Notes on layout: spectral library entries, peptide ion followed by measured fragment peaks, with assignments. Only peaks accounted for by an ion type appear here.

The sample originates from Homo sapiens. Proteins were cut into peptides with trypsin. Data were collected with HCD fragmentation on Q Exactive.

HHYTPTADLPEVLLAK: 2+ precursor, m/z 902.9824
110.07, 33% H immonium
129.10, 25% y1-H2O
130.09, 6% y1-NH3
147.11, 14% y1
200.14, 5% y2-H2O
218.15, 19% y2
227.10, 17% internal-PE
247.13, 13% a2
273.13, 7% internal-HY-CO
275.12, 100% b2
301.13, 18% internal-HY
326.17, 18% internal-DLP
331.23, 16% y3
384.17, 4% internal-HYT-H2O
402.18, 7% internal-HYT
420.18, 36% b3-H2O
438.19, 18% b3
439.25, 7% internal-LPEV
444.32, 11% y4
462.20, 4% b8^2+
498.26, 5% internal-PTADL
518.74, 9% b9^2+
521.22, 15% b4-H2O
539.24, 16% b4
543.39, 6% y5
552.34, 7% internal-PEVLL
622.79, 5% b11-H2O^2+
631.79, 24% b11^2+
681.33, 22% b12^2+
737.87, 9% b13^2+
769.48, 29% y7
834.45, 19% y15^2+
882.56, 18% y8
893.98, 13% precursor-H2O^2+
923.40, 20% b8
997.59, 6% y9
1018.47, 8% b9-H2O
1036.48, 46% b9
1262.58, 14% b11
1266.73, 53% y12
1361.65, 14% b12
1367.78, 31% y13
1474.72, 11% b13
1530.84, 44% y14
1587.81, 6% b14
Confidence: almost certain, 99%

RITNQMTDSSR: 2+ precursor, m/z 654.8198
112.09, 9% R-NH3 immonium
157.11, 5% y1-H2O
158.09, 10% y1-NH3
175.12, 34% y1
245.12, 4% y2-NH3
349.18, 77% y3
485.28, 4% b4
613.34, 4% b5
645.81, 31% precursor-H2O^2+
646.30, 100% precursor-NH3^2+
744.37, 4% b6
938.40, 4% y8
943.43, 17% b8-NH3
960.45, 93% b8
1039.44, 15% y9
1134.52, 11% b10
1152.53, 19% y10
Confidence: almost certain, 99%

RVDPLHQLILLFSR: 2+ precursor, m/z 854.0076
112.09, 2% R-NH3 immonium
157.11, 2% y1-H2O
175.12, 7% y1
245.12, 1% y2-NH3
256.18, 2% b2
353.19, 1% b3-H2O
354.18, 6% b3-NH3
371.20, 100% b3
392.19, 2% y3-NH3
409.22, 1% y3
423.73, 2% b7^2+
480.27, 5% b8^2+
522.31, 1% y4
536.82, 6% b9^2+
563.84, 1% y9^2+
593.36, 6% b10^2+
635.39, 1% y5
649.90, 3% b11^2+
668.91, 2% y11^2+
702.43, 1% internal-PLHQLI
718.40, 2% b6
748.47, 1% y6
775.96, 1% y13^2+
845.00, 5% precursor-H2O^2+
845.49, 37% precursor-NH3^2+
861.56, 1% y7
959.54, 1% b8
989.61, 3% y8
1072.63, 2% b9
1126.67, 3% y9
1185.71, 2% b10
1298.79, 2% b11
1318.79, 1% y11-H2O
1319.79, 3% y11-NH3
1336.81, 94% y11
1434.81, 1% y12-NH3
1451.84, 2% y12
1514.88, 1% b13-H2O
1532.89, 2% b13
1550.91, 3% y13
Confidence: almost certain, 99%

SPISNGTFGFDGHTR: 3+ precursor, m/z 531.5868
110.07, 10% H immonium
120.08, 100% F immonium
157.10, 48% a2
173.13, 6% internal-IS-CO
175.12, 17% y1
177.10, 9% internal-FG-CO
183.15, 23% internal-PI-CO
185.09, 38% b2
201.12, 5% internal-IS
202.08, 12% internal-SN
205.10, 5% internal-FG
207.12, 4% y3^2+
211.14, 6% internal-PI
235.63, 6% y4^2+
259.10, 7% internal-SNG
276.17, 13% y2
280.17, 9% b3-H2O
293.14, 6% y5^2+
298.18, 13% b3
360.15, 4% internal-SNGT
366.67, 9% y6^2+
385.21, 4% b4
395.19, 10% y7^2+
413.22, 7% y3
468.72, 12% y8^2+
470.25, 60% y4
502.58, 4% y14^3+
538.75, 3% y10-H2O^2+
547.75, 5% y10^2+
585.27, 54% y5
639.31, 7% b7-H2O
639.78, 7% y12-NH3^2+
648.29, 11% y12^2+
657.32, 6% b7
732.34, 28% y6
771.35, 6% y7-H2O
789.36, 91% y7
936.43, 55% y8
1037.48, 10% y9
1094.50, 14% y10
1208.55, 4% y11
1295.57, 5% y12
Confidence: almost certain, 99%

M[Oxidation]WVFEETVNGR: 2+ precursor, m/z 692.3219
102.05, 2% E immonium
104.05, 4% M immonium
120.08, 7% F immonium
175.12, 4% y1
232.14, 3% y2
270.12, 8% b2-CH4SO
306.13, 35% a2
316.11, 2% b2-H2O
329.16, 2% y3-NH3
334.12, 35% b2
346.18, 5% y3
369.19, 8% b3-CH4SO
405.19, 2% a3
433.19, 35% b3
445.25, 4% y4
546.30, 12% y5
657.33, 2% y6-H2O
660.32, 3% precursor-CH4SO^2+
675.34, 17% y6
786.37, 3% y7-H2O
804.38, 24% y7
933.44, 3% y8-H2O
934.43, 3% y8-NH3
951.45, 100% y8
1032.50, 2% y9-H2O
1050.52, 54% y9
1236.60, 5% y10
Confidence: almost certain, 99%